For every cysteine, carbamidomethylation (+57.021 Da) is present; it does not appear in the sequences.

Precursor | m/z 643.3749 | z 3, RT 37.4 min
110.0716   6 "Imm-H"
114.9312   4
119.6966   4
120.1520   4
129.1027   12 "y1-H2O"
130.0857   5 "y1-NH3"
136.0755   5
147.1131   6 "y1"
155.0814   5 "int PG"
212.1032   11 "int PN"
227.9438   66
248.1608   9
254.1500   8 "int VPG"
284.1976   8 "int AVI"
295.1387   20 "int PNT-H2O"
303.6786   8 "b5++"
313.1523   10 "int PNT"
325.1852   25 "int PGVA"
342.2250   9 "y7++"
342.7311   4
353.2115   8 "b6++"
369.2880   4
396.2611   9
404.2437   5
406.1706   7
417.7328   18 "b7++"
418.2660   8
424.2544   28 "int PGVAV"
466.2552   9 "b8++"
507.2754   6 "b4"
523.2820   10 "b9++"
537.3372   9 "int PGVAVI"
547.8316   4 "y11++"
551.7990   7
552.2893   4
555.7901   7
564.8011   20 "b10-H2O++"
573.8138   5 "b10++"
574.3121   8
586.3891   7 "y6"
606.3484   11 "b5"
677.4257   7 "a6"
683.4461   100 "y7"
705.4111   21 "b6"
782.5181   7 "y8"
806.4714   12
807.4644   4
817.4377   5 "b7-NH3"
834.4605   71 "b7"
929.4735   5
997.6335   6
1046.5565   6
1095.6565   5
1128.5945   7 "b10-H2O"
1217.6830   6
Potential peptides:
1) NHRVVVEPNTVPGVAVIK (99%)
Mods: none
Backbone bonds with an ion: 10 of 17
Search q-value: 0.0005
Protein match: Enoyl-CoA delta isomerase 1, mitochondrial (Eci1, A0AAX6QI10)
Peptide ends: one end was not made by the enzyme
Residues the ladder does not order: N1-V4, G13-I17

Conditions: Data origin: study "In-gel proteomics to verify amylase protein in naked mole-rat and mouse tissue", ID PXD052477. Organisms in this study: Mus musculus and Heterocephalus glaber. The sample: extract: in-gel tryptic digest. The proteins underwent trypsin digestion. Acquired on Orbitrap Exploris 480 with HCD.